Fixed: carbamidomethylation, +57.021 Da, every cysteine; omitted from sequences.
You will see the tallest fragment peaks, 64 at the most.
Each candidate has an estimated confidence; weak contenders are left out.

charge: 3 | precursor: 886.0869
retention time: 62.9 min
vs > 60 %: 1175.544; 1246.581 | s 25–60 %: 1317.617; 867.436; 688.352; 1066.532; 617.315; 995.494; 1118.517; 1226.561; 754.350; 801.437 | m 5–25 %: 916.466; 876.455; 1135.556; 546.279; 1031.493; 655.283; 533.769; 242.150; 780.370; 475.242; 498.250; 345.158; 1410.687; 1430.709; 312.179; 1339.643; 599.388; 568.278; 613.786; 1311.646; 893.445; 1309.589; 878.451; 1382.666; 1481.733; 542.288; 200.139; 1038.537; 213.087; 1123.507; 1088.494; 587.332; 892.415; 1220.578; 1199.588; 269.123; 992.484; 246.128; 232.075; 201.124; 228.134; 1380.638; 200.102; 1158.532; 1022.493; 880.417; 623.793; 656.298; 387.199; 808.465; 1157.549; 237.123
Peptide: GYRYDVIQACLAAGSDDLAAAYHR
How sure: firm, 99%
Modifications: only the fixed ones
Chemical formula: C115H174N34O37S
Precursor error: -4.2 ppm
Explained intensity: 75%
Cleavages seen: 18 of 23
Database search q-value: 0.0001
Precursor neutral mass: 2655.239 Da
Order not shown by the fragments: G1-D5, H23-R24
Assigned peaks:
internal QA: 200.102
internal AC: 232.075
internal IQ: 242.150
y_2: 312.179
internal ACL: 345.158
y_3: 475.242
b_8++: 498.250
b_9++: 533.769
y_4: 546.279
b_10++: 613.786
y_5: 617.315
y_12++: 623.793
b_5: 655.283
y_6: 688.352
b_6: 754.350
y_7: 801.437
b_7: 867.436
prec-NH3+++: 880.417
y_8: 916.466
y_19-H2O++: 992.484
b_8: 995.494
y_9: 1031.493
a_9: 1038.537
b_9: 1066.532
y_10: 1118.517
y_11: 1175.544
b_10: 1226.561
y_12: 1246.581
a_11: 1311.646
y_13: 1317.617
b_11: 1339.643
b_12: 1410.687
y_14: 1430.709
b_13: 1481.733

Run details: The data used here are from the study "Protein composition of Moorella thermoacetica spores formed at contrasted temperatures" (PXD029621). Origin (species): Moorella thermoacetica ATCC 39073. The peptides result from digestion with trypsin. The mass spectrometer used was Exactive Plus, with HCD as the fragmentation method.